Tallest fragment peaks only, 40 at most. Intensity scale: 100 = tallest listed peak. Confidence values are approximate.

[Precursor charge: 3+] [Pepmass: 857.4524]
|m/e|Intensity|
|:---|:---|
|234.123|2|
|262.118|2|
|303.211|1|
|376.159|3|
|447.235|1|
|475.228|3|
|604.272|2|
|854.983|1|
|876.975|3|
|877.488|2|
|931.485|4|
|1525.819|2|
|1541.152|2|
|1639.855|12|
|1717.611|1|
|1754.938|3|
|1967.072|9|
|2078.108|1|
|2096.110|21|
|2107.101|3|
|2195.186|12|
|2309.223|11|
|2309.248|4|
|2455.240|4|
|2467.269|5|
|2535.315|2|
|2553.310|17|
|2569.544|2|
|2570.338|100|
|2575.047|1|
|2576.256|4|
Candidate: NFNVEK[hydroxyisobutyryl]INGEWHTIILASDKR
Estimated confidence: weak, 40%
Could also be: another sequence or form (weak, 60%)
Precursor neutral mass: 2569.335 Da
Explained peaks:
precursor	2570.34
y17	2096.11
y18	2195.19
y14	1639.86
y19	2309.22
y16	1967.07
b7	931.49
b4	475.23
b3	376.16
y15++	876.98
b5	604.27
y13	1525.82
a2	234.12
b2	262.12
y17-H2O	2078.11
y2	303.21
a4	447.24

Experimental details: The sample comes from Mus musculus. Recorded for this sample: material: kidney. Proteolysis: trypsin. MS instrument: timsTOF Pro. Peaks come from MaxQuant's processed lists, in which most multiply charged fragments are given as 1+.